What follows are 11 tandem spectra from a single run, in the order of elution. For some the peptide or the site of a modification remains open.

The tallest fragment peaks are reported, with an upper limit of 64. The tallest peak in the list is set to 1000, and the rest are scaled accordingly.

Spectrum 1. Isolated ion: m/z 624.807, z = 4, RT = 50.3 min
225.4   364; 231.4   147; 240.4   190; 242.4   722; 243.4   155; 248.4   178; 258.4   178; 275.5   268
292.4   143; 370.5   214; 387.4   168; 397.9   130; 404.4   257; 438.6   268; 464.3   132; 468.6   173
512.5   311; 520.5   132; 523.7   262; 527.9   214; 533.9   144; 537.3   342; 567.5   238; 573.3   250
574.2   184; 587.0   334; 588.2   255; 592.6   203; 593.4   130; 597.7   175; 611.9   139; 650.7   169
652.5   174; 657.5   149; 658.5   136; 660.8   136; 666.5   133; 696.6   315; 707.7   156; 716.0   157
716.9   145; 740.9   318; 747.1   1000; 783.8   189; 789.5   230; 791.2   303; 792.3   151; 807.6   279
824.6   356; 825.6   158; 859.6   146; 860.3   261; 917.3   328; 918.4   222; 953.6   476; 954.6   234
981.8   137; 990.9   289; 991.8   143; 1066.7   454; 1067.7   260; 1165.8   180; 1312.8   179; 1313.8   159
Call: LQQFFN(+0.98)HHMFVLEQEEYKK (0.65) / LQQ(+0.98)FFNHHMFVLEQEEYKK (0.20)
The peaks do not settle the modification site.
Fragment matches (first sequence): 242.4 b_2, 258.4 y_2-NH3, 275.5 y_2, 370.5 b_3, 438.6 y_3, 567.5 y_4, 666.5 b_10^2, 696.6 y_5, 716.0 b_11^2, 791.2 y_12^2, 807.6 y_6-NH3, 824.6 y_6, 825.6 y_6 isotope, 859.6 y_13^2, 917.3 y_14^2, 953.6 y_7, 954.6 y_7 isotope, 981.8 y_15-H2O^2, 990.9 y_15^2, 1066.7 y_8, 1067.7 y_8 isotope, 1165.8 y_9, 1312.8 y_10

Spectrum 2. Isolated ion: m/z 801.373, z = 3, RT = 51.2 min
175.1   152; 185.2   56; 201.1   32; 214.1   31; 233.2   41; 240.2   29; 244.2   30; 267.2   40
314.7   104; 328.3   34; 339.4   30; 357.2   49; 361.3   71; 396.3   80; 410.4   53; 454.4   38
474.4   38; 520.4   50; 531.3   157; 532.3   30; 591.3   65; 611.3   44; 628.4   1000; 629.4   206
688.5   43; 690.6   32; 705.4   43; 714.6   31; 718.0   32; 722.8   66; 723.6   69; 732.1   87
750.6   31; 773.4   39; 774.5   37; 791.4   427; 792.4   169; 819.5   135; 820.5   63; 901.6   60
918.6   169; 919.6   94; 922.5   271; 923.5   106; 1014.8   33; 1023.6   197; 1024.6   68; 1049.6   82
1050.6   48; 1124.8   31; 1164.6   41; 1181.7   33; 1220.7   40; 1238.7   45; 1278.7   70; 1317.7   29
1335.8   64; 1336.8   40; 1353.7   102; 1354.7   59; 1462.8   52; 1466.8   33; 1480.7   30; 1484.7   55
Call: KDLYANNVMS(+27.99)GGTTMYPGIADR (0.90)
Chemical formula: C102H160N28O35S2
Fragment matches: 175.1 y_1, 244.2 b_2, 314.7 y_6^2, 339.4 b_3-H2O, 357.2 b_3, 361.3 y_3, 396.3 y_7^2, 410.4 b_7^2, 474.4 y_4, 520.4 b_4, 531.3 y_5, 532.3 y_5 isotope, 628.4 y_6, 629.4 y_6 isotope, 688.5 b_6-NH3, 690.6 b_13^2, 705.4 b_6, 732.1 b_14-H2O^2, 773.4 y_7-H2O, 791.4 y_7, 819.5 b_7, 820.5 b_7 isotope, 918.6 b_8, 919.6 b_8 isotope, 922.5 y_8, 923.5 y_8 isotope, 1023.6 y_9, 1024.6 y_9 isotope, 1049.6 b_9, 1050.6 b_9 isotope, 1164.6 b_10, 1181.7 y_11, 1238.7 y_12, 1278.7 b_12, 1353.7 y_13, 1354.7 y_13 isotope, 1462.8 b_14-H2O, 1480.7 b_14, 1484.7 y_14

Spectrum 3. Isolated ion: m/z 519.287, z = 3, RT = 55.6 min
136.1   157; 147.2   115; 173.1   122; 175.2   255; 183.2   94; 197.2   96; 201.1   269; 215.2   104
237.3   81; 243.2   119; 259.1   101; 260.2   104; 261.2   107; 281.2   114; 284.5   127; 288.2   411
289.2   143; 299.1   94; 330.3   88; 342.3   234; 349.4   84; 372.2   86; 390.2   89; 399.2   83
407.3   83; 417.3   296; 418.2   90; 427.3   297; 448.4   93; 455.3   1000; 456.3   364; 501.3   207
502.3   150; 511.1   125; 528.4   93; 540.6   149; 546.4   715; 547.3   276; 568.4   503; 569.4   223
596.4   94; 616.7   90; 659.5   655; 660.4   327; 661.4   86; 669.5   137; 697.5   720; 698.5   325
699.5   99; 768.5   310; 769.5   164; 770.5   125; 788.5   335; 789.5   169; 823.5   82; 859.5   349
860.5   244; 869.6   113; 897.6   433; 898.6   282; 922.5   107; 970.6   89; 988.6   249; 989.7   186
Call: RANLLQ(+0.98)AEIEELR (0.98)
Chemical formula: C66H114N20O23
Fragment matches: 175.2 y_1, 288.2 y_2, 330.3 y_5^2, 342.3 b_3, 349.4 b_6^2, 417.3 y_3, 418.2 y_3 isotope, 427.3 a_4, 455.3 b_4, 456.3 b_4 isotope, 528.4 y_4-H2O, 546.4 y_4, 547.3 y_4 isotope, 568.4 b_5, 569.4 b_5 isotope, 659.5 y_5, 660.4 y_5 isotope, 697.5 b_6, 698.5 b_6 isotope, 768.5 b_7, 769.5 b_7 isotope, 788.5 y_6, 789.5 y_6 isotope, 859.5 y_7, 860.5 y_7 isotope, 897.6 b_8, 898.6 b_8 isotope, 988.6 y_8, 989.7 y_8 isotope

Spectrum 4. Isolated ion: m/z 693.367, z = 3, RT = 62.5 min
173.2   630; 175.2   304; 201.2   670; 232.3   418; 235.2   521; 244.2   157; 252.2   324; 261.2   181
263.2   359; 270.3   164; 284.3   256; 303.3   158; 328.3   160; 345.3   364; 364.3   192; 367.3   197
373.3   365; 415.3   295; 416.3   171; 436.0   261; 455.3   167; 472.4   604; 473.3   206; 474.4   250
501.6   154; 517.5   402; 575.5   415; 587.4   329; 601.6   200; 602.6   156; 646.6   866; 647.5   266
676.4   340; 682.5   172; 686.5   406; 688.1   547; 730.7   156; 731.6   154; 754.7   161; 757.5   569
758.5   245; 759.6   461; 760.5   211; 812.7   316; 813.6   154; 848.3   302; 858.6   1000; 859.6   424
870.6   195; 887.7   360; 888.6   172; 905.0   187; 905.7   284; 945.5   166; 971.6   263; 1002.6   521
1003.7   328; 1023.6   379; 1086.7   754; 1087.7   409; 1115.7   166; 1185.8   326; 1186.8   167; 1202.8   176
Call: (+27.99)-IKNAYEESLDQLETLKR (0.65) / IK(+27.99)NAYEESLDQLETLKR (0.20)
The peaks do not settle the modification site.
Fragment matches (first sequence): 175.2 y_1, 252.2 b_2-H2O, 270.3 b_2, 303.3 y_2, 367.3 b_3-NH3, 455.3 b_4, 517.5 y_4, 646.6 y_5, 647.5 y_5 isotope, 759.6 y_6, 760.5 y_6 isotope, 812.7 y_13^2, 848.3 y_14^2, 870.6 y_7-NH3, 887.7 y_7, 905.0 y_15^2, 945.5 b_8-H2O, 1002.6 y_8, 1003.7 y_8 isotope, 1115.7 y_9, 1202.8 y_10

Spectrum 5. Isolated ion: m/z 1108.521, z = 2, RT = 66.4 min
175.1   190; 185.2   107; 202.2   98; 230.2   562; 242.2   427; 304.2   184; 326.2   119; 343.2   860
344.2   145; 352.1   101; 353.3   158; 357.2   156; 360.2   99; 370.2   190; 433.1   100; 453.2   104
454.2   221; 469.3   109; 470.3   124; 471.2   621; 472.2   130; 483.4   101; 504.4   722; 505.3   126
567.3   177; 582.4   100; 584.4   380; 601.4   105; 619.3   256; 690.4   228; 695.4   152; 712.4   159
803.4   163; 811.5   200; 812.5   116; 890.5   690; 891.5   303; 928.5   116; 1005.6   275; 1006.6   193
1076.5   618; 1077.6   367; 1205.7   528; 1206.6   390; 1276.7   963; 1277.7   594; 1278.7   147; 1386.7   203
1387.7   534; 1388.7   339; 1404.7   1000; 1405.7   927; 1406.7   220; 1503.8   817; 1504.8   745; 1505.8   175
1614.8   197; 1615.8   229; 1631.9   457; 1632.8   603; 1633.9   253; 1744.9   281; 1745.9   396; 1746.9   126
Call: NDLQLQVQAEADSLADAEER with an M+1 precursor (0.55) / NDLQLQVQ(+0.98)AEADSLADAEER (0.25)
A deamidated peptide is hard to tell from a heavier isotope of the unmodified one.
Fragment matches (first sequence): 175.1 y_1, 202.2 a_2, 230.2 b_2, 304.2 y_2, 326.2 b_3-NH3, 343.2 b_3, 453.2 b_4-H2O, 454.2 b_4-NH3, 471.2 b_4, 472.2 b_4 isotope, 504.4 y_4, 505.3 y_4 isotope, 567.3 b_5-NH3, 584.4 b_5, 601.4 y_5-H2O, 619.3 y_5, 690.4 y_6, 695.4 b_6-NH3, 712.4 b_6, 803.4 y_7, 811.5 b_7, 812.5 b_7 isotope, 890.5 y_8, 891.5 y_8 isotope, 1005.6 y_9, 1006.6 y_9 isotope, 1076.5 y_10, 1077.6 y_10 isotope, 1205.7 y_11, 1206.6 y_11 isotope, 1276.7 y_12, 1277.7 y_12 isotope, 1386.7 y_13-H2O, 1404.7 y_13, 1405.7 y_13 isotope, 1503.8 y_14, 1504.8 y_14 isotope, 1614.8 y_15-NH3, 1615.8 y_15-NH3 isotope, 1631.9 y_15, 1744.9 y_16

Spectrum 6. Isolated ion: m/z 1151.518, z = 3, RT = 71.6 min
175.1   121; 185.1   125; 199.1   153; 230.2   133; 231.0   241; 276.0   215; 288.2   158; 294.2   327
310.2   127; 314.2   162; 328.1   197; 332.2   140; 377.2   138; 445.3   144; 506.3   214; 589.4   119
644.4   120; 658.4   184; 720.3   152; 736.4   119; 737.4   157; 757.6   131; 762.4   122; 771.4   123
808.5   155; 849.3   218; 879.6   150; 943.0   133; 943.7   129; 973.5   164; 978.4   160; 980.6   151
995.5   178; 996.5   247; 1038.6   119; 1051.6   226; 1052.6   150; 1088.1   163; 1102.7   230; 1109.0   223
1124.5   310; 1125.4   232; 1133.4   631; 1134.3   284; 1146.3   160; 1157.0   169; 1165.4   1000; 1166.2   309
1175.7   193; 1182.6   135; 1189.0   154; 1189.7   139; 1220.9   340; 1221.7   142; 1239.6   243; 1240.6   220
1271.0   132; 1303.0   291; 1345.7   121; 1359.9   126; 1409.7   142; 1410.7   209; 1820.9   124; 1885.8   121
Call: C(+305.07)PETLFQPSFIGMESAGIHETTYNSIM(+15.99)K (0.85)
Chemical formula: C148H226N36O51S4
Fragment matches: 294.2 y_2, 506.3 b_2, 736.4 b_4, 771.4 y_6, 849.3 b_5, 943.0 y_17^2, 943.7 b_14^2, 973.5 y_8, 978.4 b_6-H2O, 996.5 b_6, 1102.7 y_9, 1124.5 b_7, 1125.4 b_7 isotope, 1165.4 y_21^2, 1239.6 y_10, 1303.0 y_23^2, 1409.7 y_12 or y_25^2, 1885.8 b_14

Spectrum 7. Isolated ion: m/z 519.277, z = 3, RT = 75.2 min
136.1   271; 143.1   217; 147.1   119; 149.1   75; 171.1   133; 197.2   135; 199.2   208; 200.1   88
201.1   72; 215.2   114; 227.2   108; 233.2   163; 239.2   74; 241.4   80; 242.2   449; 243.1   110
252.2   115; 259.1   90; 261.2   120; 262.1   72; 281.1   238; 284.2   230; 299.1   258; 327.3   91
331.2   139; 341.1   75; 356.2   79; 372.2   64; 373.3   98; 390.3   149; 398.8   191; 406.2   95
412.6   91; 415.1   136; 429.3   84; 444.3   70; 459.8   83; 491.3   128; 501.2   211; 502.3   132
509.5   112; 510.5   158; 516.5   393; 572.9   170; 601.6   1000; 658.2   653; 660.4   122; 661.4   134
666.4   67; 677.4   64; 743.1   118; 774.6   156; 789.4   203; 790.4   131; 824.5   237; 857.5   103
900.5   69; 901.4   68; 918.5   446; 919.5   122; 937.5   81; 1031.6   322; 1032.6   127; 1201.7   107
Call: AGLLGLLEEMRD(-18.01)EK (0.75) / AGLLGLLEEMRDE(-18.01)K (0.15)
The peaks do not settle the modification site.
Fragment matches (first sequence): 147.1 y_1, 242.2 b_3, 259.1 y_2-NH3, 327.3 a_4, 356.2 y_3-NH3, 373.3 y_3, 459.8 y_7^2, 516.5 y_8^2, 572.9 y_9^2, 601.6 y_10^2, 658.2 y_11^2, 660.4 y_5, 743.1 y_13^2, 789.4 y_6, 790.4 y_6 isotope, 900.5 y_7-H2O, 918.5 y_7, 919.5 y_7 isotope, 1031.6 y_8, 1032.6 y_8 isotope, 1201.7 y_10

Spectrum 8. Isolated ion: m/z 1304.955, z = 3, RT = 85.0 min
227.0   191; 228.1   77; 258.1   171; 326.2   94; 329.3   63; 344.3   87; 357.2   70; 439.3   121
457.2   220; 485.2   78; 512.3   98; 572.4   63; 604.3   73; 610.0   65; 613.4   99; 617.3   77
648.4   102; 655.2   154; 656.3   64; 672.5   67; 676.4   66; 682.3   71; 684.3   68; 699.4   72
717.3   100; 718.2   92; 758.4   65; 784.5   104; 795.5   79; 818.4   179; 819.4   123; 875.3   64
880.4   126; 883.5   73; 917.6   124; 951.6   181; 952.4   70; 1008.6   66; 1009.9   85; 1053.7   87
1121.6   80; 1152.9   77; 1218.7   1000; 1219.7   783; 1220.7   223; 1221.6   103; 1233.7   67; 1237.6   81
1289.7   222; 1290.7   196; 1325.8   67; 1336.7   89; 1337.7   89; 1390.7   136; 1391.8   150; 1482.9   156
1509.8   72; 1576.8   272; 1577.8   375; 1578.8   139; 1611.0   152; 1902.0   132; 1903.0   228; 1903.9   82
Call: none found

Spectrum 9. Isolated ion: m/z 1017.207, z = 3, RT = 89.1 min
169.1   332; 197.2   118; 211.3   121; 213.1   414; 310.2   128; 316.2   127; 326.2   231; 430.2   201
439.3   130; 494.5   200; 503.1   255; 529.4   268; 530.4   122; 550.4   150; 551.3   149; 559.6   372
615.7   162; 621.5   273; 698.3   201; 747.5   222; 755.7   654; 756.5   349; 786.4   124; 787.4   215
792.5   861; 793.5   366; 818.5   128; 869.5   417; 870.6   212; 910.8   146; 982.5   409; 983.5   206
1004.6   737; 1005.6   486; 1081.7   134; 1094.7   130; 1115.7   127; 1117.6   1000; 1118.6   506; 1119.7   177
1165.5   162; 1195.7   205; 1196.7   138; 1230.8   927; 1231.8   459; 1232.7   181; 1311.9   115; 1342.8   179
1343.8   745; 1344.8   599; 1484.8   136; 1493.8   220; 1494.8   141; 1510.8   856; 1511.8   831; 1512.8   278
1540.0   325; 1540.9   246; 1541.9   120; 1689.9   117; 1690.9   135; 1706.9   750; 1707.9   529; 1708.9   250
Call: HIADLAGNPDLILPVPAFNVINGGS(+27.99)HAGNK (0.80)
Fragment matches: 503.1 b_10^2, 550.4 b_5, 559.6 b_11^2, 621.5 b_6, 698.3 y_7, 755.7 y_15^2, 792.5 b_8, 793.5 b_8 isotope, 869.5 y_9, 870.6 y_9 isotope, 910.8 y_18^2, 982.5 y_10, 983.5 y_10 isotope, 1004.6 b_10, 1005.6 b_10 isotope, 1117.6 b_11, 1118.6 b_11 isotope, 1195.7 y_12, 1196.7 y_12 isotope, 1230.8 b_12, 1231.8 b_12 isotope, 1342.8 y_13, 1343.8 b_13, 1344.8 b_13 isotope, 1493.8 y_15-NH3, 1494.8 y_15-NH3 isotope, 1510.8 y_15, 1511.8 y_15 isotope, 1540.0 b_15, 1540.9 b_15 isotope, 1689.9 y_17-NH3, 1706.9 y_17, 1707.9 y_17 isotope

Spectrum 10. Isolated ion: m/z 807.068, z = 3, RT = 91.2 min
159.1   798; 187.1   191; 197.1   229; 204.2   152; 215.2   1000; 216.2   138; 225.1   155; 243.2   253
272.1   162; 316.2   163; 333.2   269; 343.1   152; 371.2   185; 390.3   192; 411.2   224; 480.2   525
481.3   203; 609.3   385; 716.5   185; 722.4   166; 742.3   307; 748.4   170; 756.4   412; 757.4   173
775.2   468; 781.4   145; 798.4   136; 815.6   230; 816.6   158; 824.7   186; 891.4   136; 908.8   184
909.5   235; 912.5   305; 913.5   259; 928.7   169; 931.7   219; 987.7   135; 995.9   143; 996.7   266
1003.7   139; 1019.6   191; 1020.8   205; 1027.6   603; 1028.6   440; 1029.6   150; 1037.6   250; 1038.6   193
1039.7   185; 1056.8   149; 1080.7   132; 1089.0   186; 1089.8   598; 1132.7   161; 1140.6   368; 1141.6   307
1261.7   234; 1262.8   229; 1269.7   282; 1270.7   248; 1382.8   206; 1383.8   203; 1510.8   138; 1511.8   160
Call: ELWETLHQLEIDK(+27.99)FEFGEK (0.90)
Chemical formula: C112H163N25O35
Fragment matches: 159.1 immonium W, 215.2 a_2, 225.1 b_2-H2O, 243.2 b_2, 316.2 y_3-NH3, 333.2 y_3, 411.2 b_3-H2O, 480.2 y_4, 481.3 y_4 isotope, 609.3 y_5, 756.4 y_6, 757.4 y_6 isotope, 815.6 y_13-H2O^2, 824.7 y_13^2, 891.4 b_7-H2O, 909.5 b_7, 912.5 y_7, 931.7 y_15^2, 995.9 y_16^2, 1019.6 b_8-H2O, 1027.6 y_8, 1028.6 y_8 isotope, 1037.6 b_8, 1038.6 b_8 isotope, 1089.0 y_17^2, 1140.6 y_9, 1141.6 y_9 isotope, 1261.7 b_10-H2O, 1262.8 b_10-H2O isotope, 1269.7 y_10, 1270.7 y_10 isotope, 1382.8 y_11, 1383.8 y_11 isotope, 1510.8 y_12, 1511.8 y_12 isotope

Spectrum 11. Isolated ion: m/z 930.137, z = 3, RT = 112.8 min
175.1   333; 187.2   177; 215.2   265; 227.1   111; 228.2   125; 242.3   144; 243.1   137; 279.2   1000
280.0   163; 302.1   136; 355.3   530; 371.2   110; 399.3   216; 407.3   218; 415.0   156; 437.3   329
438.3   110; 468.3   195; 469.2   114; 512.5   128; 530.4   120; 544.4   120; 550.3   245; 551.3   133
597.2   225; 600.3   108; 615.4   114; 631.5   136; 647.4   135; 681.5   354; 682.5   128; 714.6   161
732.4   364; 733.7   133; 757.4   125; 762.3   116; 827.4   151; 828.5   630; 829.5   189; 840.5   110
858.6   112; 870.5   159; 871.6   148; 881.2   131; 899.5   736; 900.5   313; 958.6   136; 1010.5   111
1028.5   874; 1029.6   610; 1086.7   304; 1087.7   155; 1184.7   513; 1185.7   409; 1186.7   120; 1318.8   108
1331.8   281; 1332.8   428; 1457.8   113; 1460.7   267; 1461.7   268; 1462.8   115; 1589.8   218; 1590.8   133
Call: IKIEFTPEQIEEFK(+27.99)EAFMLFDR (0.90)
Chemical formula: C130H194N28O38S
Fragment matches: 175.1 y_1, 242.3 b_2, 355.3 b_3, 415.0 y_6^2, 437.3 y_3, 438.3 y_3 isotope, 550.3 y_4, 600.3 b_10^2, 631.5 b_5, 681.5 y_5, 682.5 y_5 isotope, 732.4 b_6, 828.5 y_6, 881.2 b_14^2, 899.5 y_7, 900.5 y_7 isotope, 958.6 b_8, 1010.5 y_8-H2O, 1028.5 y_8, 1029.6 y_8 isotope, 1086.7 b_9, 1087.7 b_9 isotope, 1184.7 y_9, 1185.7 y_9 isotope, 1331.8 y_10, 1457.8 b_12, 1460.7 y_11, 1461.7 y_11 isotope, 1589.8 y_12, 1590.8 y_12 isotope

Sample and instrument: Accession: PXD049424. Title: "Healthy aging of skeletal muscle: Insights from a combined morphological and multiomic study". The material is from Homo sapiens. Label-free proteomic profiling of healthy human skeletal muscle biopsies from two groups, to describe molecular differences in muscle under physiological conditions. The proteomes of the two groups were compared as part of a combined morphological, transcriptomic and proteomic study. Cleaved with trypsin. Fragmentation was carried out by HCD, with Orbitrap Fusion Lumos as the instrument. Fragments were measured at unit resolution, so match them within 0.5 m/z.